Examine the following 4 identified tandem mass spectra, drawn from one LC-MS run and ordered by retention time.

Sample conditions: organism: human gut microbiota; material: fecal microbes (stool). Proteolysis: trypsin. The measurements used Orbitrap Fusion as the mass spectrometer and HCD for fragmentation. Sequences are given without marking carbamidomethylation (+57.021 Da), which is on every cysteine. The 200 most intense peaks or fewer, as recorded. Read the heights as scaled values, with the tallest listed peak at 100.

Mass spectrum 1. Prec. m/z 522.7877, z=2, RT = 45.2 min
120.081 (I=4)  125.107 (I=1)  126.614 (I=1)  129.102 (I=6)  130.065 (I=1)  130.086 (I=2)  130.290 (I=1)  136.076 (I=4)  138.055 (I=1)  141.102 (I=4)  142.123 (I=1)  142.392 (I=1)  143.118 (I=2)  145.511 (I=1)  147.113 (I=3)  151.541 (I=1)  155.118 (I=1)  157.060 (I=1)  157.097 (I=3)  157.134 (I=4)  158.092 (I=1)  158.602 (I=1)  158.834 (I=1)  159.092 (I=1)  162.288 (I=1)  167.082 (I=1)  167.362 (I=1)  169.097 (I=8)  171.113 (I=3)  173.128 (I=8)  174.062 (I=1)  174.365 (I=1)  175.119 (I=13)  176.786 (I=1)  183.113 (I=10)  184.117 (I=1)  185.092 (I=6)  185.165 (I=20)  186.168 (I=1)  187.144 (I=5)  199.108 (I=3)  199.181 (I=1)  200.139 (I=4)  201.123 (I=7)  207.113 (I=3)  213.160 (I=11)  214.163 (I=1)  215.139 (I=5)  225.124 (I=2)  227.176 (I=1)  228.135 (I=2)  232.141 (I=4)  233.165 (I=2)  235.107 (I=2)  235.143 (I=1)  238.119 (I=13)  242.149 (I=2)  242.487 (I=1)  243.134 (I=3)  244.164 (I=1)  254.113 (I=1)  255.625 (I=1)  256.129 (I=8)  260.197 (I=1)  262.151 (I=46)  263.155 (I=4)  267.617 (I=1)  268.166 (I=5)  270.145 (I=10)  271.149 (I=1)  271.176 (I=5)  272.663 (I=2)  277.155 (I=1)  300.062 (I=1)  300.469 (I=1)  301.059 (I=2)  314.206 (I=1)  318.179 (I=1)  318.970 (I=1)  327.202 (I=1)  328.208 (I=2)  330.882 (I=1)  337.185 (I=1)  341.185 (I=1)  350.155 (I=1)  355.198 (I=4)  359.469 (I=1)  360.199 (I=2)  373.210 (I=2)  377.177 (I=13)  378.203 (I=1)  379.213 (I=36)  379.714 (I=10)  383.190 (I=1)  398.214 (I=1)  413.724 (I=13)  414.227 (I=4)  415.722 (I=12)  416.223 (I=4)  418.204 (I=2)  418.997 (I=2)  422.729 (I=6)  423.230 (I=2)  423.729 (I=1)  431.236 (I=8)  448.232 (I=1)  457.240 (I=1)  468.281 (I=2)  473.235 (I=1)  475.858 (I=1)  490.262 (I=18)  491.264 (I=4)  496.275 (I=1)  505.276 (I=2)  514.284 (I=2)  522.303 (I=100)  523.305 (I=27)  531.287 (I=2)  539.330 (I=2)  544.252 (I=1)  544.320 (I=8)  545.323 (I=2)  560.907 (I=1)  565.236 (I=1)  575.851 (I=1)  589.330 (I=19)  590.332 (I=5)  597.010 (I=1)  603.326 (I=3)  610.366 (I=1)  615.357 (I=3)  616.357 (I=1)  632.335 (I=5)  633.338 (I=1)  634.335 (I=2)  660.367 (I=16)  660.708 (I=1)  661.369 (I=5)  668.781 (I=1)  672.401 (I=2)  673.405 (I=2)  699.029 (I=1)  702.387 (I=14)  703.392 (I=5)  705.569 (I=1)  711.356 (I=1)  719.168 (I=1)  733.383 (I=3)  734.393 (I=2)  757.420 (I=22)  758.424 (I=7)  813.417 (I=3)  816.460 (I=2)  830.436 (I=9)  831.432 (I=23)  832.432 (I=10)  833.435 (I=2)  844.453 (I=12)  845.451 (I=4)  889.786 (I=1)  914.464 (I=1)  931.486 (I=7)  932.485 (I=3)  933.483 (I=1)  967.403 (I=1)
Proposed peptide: ITPTTLADGR - 90%
Modified residues: none
Precursor neutral mass: 1043.561 Da
Fragment assignments: y1+ 175.119; y8++ 415.722; y8+ 830.436; y9+ 931.486; b2+ 215.139; y6+ 632.335; a2+ 187.144; y8++ isotope 416.223; y2+ 232.141; y7+ 733.383; y8-NH3+ 813.417; y9+ isotope 932.485; y4+ 418.204; y5+ 531.287; y7+ isotope 734.393; b5+ 514.284; y1-NH3+ 158.092; y6+ isotope 633.338; y9-NH3+ 914.464; b5-H2O+ 496.275; y9+ 2nd isotope 933.483; y9-H2O++ 457.240

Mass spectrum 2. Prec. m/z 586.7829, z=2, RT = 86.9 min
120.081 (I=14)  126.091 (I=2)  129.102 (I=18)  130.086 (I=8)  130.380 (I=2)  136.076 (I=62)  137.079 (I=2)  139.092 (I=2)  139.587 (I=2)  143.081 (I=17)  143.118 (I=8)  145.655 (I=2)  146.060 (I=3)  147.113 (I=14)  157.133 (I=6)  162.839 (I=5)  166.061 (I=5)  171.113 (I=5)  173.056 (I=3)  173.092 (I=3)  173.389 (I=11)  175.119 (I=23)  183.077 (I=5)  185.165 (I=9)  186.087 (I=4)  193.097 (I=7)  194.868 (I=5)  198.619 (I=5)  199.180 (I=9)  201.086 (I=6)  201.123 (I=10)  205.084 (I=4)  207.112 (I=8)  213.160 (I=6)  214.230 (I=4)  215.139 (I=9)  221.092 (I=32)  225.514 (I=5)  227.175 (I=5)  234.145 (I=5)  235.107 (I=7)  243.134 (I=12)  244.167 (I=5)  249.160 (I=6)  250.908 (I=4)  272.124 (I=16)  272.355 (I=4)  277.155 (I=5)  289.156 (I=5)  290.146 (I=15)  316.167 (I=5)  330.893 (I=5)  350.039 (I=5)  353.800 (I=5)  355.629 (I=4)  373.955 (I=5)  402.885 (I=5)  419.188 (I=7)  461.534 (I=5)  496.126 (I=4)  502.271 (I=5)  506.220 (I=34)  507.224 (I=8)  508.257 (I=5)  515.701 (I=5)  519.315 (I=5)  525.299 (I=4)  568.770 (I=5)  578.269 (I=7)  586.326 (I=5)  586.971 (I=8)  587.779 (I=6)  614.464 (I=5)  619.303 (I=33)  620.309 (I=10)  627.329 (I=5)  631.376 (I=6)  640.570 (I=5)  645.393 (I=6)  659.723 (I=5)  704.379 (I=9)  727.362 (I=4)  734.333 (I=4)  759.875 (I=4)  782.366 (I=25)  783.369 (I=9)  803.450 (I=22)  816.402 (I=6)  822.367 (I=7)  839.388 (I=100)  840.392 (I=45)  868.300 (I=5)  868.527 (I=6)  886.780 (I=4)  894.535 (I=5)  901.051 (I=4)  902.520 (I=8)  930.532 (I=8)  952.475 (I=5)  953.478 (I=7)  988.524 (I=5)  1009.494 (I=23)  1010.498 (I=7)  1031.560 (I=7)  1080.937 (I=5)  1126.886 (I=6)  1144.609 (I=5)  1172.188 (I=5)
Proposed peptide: YGIGYLSEDR - 99%
Modified residues: none
Precursor neutral mass: 1171.551 Da
Fragment assignments: y7+ 839.388; Imm-Y 136.076; y7+ isotope 840.392; y4+ 506.220; y5+ 619.303; b2+ 221.092; y6+ 782.366; y9+ 1009.494; y1+ 175.119; y2+ 290.146; y5+ isotope 620.309; int(LS) 201.123; y6+ isotope 783.369; y4+ isotope 507.224; int(GI-CO) 143.118; y3+ 419.188; p-NH3++ 578.269; y9+ isotope 1010.498; a2+ 193.097; y7-NH3+ 822.367; int(YL-CO) 249.160; y8+ 952.475; int(GI) 171.113; b3-H2O+ 316.167; int(YL) 277.155; Imm-Y isotope 137.079

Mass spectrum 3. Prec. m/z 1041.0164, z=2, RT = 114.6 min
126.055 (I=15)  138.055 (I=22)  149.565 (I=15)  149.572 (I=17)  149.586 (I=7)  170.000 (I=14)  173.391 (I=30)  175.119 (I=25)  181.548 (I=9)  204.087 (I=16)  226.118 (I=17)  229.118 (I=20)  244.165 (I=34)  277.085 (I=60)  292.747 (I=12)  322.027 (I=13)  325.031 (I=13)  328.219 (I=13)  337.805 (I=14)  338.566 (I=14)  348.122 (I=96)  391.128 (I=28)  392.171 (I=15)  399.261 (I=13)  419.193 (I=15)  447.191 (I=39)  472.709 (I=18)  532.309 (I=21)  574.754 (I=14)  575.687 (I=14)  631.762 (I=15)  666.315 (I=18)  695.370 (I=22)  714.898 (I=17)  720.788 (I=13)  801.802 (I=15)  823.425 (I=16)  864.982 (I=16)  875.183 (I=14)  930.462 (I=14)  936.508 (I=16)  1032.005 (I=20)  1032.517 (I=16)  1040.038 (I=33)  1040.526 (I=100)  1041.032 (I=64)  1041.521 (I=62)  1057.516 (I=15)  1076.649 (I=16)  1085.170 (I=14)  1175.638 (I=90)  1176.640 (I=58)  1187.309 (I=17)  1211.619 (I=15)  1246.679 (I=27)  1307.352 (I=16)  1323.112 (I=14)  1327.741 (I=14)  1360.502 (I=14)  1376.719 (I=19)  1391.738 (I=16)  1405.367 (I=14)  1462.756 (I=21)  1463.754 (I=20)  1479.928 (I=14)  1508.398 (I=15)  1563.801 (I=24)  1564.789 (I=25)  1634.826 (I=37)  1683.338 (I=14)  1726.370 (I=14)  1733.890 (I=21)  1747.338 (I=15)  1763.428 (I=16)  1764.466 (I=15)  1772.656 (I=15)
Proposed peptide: M(ox)EAVATSEAPAALGAYSQAVK - 99%
Modified residues: oxidation on M1
Precursor neutral mass: 2080.018 Da
Fragment assignments: b3+ 348.122; y12+ 1175.638; b2+ 277.085; y12+ isotope 1176.640; b4+ 447.191; y17+ 1634.826; y13+ 1246.679; y16+ 1563.801; y6+ 695.370; y15+ 1462.756; y18+ 1733.890; y5+ 532.309; y15+ isotope 1463.754; p-H2O++ 1032.005; y8+ 823.425; y9+ 936.508; a4+ 419.193

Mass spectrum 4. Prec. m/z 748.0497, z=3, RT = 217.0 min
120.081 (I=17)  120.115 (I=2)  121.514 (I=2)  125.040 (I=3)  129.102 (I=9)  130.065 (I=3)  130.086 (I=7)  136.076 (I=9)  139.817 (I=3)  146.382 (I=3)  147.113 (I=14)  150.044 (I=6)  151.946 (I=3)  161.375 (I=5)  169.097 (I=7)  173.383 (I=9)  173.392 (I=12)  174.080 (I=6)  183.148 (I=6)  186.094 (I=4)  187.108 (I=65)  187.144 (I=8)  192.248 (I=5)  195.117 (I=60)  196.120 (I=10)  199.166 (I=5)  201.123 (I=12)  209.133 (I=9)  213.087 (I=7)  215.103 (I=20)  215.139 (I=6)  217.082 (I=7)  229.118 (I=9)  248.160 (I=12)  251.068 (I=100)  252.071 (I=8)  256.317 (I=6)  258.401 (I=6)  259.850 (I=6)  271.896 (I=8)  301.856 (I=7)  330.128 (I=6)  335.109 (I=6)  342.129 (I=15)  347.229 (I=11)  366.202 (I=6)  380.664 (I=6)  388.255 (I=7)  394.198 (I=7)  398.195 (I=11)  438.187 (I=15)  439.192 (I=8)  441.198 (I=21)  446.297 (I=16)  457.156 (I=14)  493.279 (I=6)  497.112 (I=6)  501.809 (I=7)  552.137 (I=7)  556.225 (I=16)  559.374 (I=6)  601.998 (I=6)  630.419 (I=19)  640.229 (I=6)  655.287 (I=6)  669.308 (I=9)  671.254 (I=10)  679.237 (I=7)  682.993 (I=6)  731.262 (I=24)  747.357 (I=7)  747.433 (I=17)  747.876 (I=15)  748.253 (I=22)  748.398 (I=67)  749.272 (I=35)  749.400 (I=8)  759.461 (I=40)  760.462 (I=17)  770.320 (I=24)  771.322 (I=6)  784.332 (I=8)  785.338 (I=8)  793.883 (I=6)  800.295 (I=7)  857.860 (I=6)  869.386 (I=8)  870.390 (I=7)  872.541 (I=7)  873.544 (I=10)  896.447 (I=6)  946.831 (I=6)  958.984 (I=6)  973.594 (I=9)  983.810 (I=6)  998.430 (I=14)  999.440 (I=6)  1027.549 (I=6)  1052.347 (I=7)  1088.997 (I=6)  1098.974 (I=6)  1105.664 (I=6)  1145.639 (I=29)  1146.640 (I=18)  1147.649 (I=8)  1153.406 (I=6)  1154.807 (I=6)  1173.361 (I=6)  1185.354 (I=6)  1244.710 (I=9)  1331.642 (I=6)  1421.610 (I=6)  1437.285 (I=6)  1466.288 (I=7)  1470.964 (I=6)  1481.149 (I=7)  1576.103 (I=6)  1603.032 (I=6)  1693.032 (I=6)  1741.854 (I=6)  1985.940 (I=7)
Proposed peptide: DVDPDEVVEVGDTIEALVVTK - 99%
Modified residues: none
Precursor neutral mass: 2241.127 Da
Fragment assignments: a2+ 187.108; y7+ 759.461; y11+ 1145.639; b7+ 770.320; int(PDEV) 441.198; b2+ 215.103; y6+ 630.419; y11+ isotope 1146.640; y7+ isotope 760.462; y4+ 446.297; int(PDE) 342.129; int(DPDE) 457.156; y1+ 147.113; b9+ 998.430; y2+ 248.160; y3+ 347.229; b6+ 671.254; y1-H2O+ 129.102; y9+ 973.594; int(PDEVVE) 669.308; y12+ 1244.710; b8+ 869.386; y11+ 2nd isotope 1147.649; y1-NH3+ 130.086; y8+ 872.541; b8+ isotope 870.390; b3+ 330.128; b7+ isotope 771.322; b9+ isotope 999.440; y4-NH3++ 215.139